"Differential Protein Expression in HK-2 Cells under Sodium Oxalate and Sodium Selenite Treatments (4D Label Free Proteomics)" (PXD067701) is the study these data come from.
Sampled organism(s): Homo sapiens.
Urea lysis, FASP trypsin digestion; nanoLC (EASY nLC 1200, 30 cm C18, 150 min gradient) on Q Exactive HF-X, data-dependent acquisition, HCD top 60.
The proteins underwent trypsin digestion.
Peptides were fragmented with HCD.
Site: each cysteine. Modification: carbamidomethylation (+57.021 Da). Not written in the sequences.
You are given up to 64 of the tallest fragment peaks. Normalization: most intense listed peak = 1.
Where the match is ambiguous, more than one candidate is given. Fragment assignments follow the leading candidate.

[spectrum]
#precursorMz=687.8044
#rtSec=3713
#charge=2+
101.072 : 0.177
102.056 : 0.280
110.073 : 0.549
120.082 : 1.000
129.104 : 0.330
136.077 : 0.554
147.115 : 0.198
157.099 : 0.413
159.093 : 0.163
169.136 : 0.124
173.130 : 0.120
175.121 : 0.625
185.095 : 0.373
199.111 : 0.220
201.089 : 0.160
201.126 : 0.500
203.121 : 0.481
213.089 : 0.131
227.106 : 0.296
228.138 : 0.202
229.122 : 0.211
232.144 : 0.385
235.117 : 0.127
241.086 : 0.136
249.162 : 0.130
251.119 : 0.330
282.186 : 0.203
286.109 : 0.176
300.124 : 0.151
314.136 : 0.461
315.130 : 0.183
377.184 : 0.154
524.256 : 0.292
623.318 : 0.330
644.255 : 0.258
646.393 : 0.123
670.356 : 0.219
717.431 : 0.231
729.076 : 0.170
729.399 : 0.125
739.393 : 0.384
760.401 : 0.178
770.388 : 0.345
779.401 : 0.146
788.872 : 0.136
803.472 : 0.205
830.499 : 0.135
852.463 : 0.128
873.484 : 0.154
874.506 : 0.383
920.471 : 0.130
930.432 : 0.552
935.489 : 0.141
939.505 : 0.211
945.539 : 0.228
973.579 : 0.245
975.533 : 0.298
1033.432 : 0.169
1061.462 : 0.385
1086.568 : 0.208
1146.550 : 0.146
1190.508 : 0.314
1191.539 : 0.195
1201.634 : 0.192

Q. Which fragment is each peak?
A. 175.121 -> y1 | 377.184 -> y3 | 524.256 -> y4 | 623.318 -> y5 | 770.388 -> y6 | 930.432 -> y7 | 1061.462 -> y8 | 1190.508 -> y9 | 185.095 -> b2 | 314.136 -> b3 | 157.099 -> a2 | 102.056 -> Imm-E | 120.082 -> Imm-F

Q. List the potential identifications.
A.
- SPEMCFVFSDR 99%